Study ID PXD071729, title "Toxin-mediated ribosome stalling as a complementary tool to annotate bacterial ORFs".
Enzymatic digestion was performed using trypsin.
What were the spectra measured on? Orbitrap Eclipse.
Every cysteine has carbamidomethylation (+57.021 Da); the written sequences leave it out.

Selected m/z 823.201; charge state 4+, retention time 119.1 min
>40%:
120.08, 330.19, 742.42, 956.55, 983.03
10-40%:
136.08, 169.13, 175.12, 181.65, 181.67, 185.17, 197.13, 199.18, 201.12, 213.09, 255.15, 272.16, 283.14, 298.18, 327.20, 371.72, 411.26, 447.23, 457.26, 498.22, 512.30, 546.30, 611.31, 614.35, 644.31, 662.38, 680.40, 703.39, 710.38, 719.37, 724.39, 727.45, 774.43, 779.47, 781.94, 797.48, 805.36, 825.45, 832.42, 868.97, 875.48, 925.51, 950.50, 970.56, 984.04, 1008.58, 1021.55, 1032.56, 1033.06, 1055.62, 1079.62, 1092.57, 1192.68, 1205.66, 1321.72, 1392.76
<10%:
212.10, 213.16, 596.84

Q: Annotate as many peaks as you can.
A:
175.12  y1
447.23  y4
546.30  y5
742.42  y7
371.72  y7²⁺
956.55  y9
1055.62  y10
1192.68  y11
596.84  y11²⁺
1321.72  y12
1392.76  y13
781.94  y15²⁺
825.45  y16²⁺
868.97  y17²⁺
925.51  y18²⁺
983.03  y19²⁺
1032.56  y20²⁺
197.13  b2
298.18  b3
411.26  b4
797.48  b8
1008.58  b11
1079.62  b12
680.40  b7-H2O
779.47  b8-H2O
169.13  a2
185.17  internal IV-CO
201.12  internal VT
212.10  internal PGG
213.16  internal IV
283.14  internal PGGA
120.08  Imm-F
1033.06  y20²⁺ M+1

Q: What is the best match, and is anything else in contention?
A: VPTIVTSVPGGAFVDISSAVAEHVTIPVVASNR
ID confidence: 99%
Alternative assignments: none found

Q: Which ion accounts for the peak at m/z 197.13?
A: The signal at m/z 197.13 corresponds to b2, namely the first 2 residues (VP), charge 1+.

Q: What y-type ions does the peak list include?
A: y1, y4, y5, y7, y9, y10, y11, y12, y13, y15, y16, y17, y18, y19 and y20.

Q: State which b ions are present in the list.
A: b2, b3, b4, b8, b11 and b12.